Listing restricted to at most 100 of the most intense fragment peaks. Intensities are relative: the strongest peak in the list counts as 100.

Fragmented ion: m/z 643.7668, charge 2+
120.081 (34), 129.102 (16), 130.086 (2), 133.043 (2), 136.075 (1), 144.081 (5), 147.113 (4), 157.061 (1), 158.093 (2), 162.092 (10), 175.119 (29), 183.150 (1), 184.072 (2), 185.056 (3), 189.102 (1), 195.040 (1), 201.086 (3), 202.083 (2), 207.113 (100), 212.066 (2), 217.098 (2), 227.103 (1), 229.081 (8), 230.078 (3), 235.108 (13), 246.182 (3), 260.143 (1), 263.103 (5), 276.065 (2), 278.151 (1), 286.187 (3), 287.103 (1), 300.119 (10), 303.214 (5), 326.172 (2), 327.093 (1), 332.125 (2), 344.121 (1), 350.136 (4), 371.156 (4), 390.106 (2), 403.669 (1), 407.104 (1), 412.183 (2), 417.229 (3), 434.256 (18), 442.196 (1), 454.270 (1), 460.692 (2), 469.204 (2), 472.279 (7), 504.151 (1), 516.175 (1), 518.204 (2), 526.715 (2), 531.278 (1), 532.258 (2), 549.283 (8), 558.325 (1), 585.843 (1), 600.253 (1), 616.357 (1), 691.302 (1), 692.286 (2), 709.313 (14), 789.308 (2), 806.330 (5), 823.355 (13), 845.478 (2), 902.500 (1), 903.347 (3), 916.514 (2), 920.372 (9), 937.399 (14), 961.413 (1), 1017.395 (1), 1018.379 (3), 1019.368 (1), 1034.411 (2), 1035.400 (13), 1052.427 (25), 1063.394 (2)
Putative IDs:
1. SFDNNC(cam)DMKR [0.99]
Mods: carbamidomethylation on C6
Chemical formula: C50H79N17O19S2
Monoisotopic mass: 1285.5180 Da
Matched intensity: 75%
Protein: Transcription elongation factor GreA (greA, Q73J81)
Residues: 388-397
Order not fixed by the main ion series: none
Fragment ions:
207.11: a2
120.08: imm F
175.12: y1
1052.43: y8
434.26: y3
709.31: y5
937.40: y7
235.11: b2
823.36: y6
1035.40: y8-17
920.37: y7-17
549.28: y4
806.33: y6-17
303.21: y2
263.10: int FD
350.14: b3
230.08: int DN
286.19: y2-17
417.23: y3-17
158.09: y1-17
133.04: imm C(cam)
526.72: y8^2
390.11: int NC(cam)D
692.29: y5-17
217.10: b2-18
1034.41: y8-18
518.20: y8-17^2
332.13: b3-18
532.26: y4-17
412.18: y6^2
202.08: int DN-28
276.07: int C(cam)D
469.20: y7^2
460.69: y7-17^2
260.14: int MK
403.67: y6-17^2
344.12: int DNN
504.15: int DNNC(cam)
407.10: int C(cam)DM
600.25: y9^2
691.30: y5-18

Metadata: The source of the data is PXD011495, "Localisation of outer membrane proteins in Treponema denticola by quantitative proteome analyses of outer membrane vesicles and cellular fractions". Species: Treponema denticola ATCC 35405. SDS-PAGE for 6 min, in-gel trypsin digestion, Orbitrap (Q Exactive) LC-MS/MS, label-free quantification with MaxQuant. Recorded for this sample: strain: ATCC 35405. The protease here was trypsin. The peptides were measured on Q Exactive.